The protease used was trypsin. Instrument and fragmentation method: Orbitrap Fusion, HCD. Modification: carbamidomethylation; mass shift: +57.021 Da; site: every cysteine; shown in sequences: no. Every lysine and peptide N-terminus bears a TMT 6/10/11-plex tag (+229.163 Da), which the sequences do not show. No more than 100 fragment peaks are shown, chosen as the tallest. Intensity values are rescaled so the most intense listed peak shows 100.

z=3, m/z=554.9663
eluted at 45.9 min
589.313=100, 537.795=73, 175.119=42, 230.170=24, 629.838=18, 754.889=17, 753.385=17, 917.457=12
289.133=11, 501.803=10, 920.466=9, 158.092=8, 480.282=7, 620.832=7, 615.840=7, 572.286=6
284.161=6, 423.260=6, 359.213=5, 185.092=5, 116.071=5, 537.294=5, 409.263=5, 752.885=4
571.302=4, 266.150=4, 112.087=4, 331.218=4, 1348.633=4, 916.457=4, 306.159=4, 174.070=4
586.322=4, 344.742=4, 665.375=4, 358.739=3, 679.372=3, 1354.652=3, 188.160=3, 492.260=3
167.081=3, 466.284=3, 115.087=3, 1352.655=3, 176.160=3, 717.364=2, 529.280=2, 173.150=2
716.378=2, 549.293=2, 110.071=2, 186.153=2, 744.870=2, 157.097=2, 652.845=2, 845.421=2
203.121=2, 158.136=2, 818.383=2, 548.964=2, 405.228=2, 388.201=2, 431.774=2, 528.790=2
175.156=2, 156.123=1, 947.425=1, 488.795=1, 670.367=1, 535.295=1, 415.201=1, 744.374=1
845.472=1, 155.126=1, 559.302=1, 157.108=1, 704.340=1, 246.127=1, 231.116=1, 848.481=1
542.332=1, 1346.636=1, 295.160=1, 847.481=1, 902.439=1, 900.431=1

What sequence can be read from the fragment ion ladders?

Converting the precursor at m/z 554.9663 (3+) to neutral mass gives 1661.877 Da.

The y-ion series, read from the C-terminus, with a start of 19.018 (water plus a proton):
y1 175.119: +156.101 = R
y2 306.159: +131.040 = M
y3 405.228: +99.069 = V
y4 492.260: +87.032 = S
y5 589.313: +97.053 = P
y6 704.340: +115.027 = D
y7 818.383: +114.043 = N
y8 947.425: +129.042 = E
From the final y ion to the full peptide (MH+): 715.46 = maybe E + K(+229.16), after taking off the terminal +229.16; order not shown

These singly charged ions give only part of the sequence: [715.46 Da]ENDPSVMR.

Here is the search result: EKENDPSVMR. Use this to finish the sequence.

715.46 Da is [+229.1629]-EK[+229.1629], whose residues add up to 715.463.
Peptide mass: 1661.881 Da (calculated).

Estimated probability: 0.99
Identified fragments: imm R-NH3 at 112.087 | int(PS-CO) at 157.097 | y1-H2O at 157.108 | y1-NH3 at 158.092 | int(PS-H2O) at 167.081 | y1 at 175.119 | int(PS) at 185.092 | int(VM-CO) at 203.121 | intact tag at 230.170 | int(VM) at 231.116 | int(PSV-H2O) at 266.150 | int(PSV) at 284.161 | y2-NH3 at 289.133 | y5²⁺ at 295.160 | y2 at 306.159 | a1 at 331.218 | b2²⁺ at 358.739 | b1 at 359.213 | y3-NH3 at 388.201 | y3 at 405.228 | int(PSVM) at 415.201 | b3²⁺ at 423.260 | b4²⁺ at 480.282 | y4 at 492.260 | b5-H2O²⁺ at 528.790 | b5-NH3²⁺ at 529.280 | b5²⁺ at 537.795 | parent-H2O³⁺ at 548.964 | parent-NH3³⁺ at 549.293 | y5-H2O at 571.302 | y5-NH3 at 572.286 | b6²⁺ at 586.322 | y5 at 589.313 | b7-H2O²⁺ at 620.832 | b7²⁺ at 629.838 | y9²⁺ at 652.845 | b8-H2O²⁺ at 670.367 | b8²⁺ at 679.372 | y6 at 704.340 | int(KEND) at 716.378 | y7 at 818.383 | y8 at 947.425